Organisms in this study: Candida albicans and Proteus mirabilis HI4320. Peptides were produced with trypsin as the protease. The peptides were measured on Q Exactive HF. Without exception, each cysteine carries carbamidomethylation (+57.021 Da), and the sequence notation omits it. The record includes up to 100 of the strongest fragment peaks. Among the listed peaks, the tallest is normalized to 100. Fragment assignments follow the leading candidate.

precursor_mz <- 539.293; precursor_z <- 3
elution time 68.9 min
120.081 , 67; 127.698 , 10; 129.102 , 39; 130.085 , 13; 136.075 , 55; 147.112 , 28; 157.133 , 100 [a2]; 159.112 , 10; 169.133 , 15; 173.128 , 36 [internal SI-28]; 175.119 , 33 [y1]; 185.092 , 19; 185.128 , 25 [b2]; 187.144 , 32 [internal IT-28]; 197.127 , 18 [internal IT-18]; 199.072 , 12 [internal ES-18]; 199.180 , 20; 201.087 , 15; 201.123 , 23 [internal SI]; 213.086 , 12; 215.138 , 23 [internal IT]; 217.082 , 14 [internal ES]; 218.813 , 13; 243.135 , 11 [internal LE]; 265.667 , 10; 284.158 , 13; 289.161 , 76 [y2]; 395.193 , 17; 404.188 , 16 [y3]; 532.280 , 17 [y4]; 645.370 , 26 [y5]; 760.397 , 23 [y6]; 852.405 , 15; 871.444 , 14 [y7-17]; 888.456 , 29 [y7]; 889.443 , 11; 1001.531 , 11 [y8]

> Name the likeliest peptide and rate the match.
ALESITLQDIKDNR
Certainty: confident, 99%
Could also be: none